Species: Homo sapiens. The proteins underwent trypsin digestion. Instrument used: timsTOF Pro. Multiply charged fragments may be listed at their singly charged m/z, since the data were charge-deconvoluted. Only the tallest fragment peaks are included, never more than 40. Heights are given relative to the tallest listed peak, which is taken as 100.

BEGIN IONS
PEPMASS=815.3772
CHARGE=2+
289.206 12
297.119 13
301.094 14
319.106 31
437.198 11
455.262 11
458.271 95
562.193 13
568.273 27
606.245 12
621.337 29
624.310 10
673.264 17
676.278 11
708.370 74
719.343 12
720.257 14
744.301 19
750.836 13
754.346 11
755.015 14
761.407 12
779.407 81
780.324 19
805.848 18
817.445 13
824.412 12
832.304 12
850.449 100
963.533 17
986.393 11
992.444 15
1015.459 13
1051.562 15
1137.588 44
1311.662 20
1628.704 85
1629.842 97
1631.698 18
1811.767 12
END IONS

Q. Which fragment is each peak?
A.
m/z 458.271: y4+
m/z 621.337: y5+ +Y
m/z 708.370: y6+ +S
m/z 779.407: y7+ +A
m/z 850.449: y8+ +A
m/z 963.533: y9+ +I
m/z 1137.588: y11+ +SS
m/z 1311.662: y13+ +SS
m/z 319.106: b3+ +ASC(+57.02)
m/z 780.324: b8+
m/z 761.407: y7-H2O+
m/z 301.094: b3-H2O+
m/z 562.193: b6-H2O+

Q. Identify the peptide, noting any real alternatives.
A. {"ASC(+57.02)SSSSIAASYPVSR": 0.99}